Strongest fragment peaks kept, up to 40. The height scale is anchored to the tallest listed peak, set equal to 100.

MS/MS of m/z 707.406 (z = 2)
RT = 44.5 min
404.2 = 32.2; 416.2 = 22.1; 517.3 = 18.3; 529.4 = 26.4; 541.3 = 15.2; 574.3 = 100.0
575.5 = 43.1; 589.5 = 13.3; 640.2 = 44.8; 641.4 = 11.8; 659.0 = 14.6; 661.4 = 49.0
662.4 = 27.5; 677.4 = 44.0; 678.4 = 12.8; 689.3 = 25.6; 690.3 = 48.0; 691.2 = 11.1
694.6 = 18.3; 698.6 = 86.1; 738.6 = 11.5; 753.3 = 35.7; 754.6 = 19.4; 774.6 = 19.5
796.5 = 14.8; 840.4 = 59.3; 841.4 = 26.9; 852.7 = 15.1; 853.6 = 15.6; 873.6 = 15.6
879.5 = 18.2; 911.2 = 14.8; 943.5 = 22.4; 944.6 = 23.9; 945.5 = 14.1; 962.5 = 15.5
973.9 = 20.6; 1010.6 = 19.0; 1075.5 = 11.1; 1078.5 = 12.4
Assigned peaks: y3 (404.2) | y4 (517.3) | y10++ (529.4) | b5 (541.3) | y5 (574.3) | y5 isotope (575.5) | b6 (640.2) | b6 isotope (641.4) | y6 (661.4) | y6 isotope (662.4) | prec-H2O++ (698.6) | b7 (753.3) | y7 (774.6) | b8 (840.4) | b8 isotope (841.4) | y8 (873.6) | b9-H2O (879.5) | y9 (944.6) | y9 isotope (945.5) | b10 (1010.6)
Top hit: [Carbamidomethyl]-DALLAVLSGLTQR - moderate, 70%

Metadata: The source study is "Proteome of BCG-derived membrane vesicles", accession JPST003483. The sample under study is from Mycobacterium tuberculosis variant bovis BCG. Vesicle proteins (10 µg) separated by 12% SDS-PAGE, Coomassie stained, 4 gel pieces per lane excised, reduced, alkylated, trypsin in-gel digested; nanoLC-MS/MS on Orbitrap Velos Pro with Advance UHPLC. Sample conditions: strain: BCG; material: membrane vesicles; extract: SDS-PAGE in-gel tryptic digest. Digest: trypsin. These spectra were measured on LTQ Orbitrap Velos Pro. Fragment tolerance: 0.5 m/z.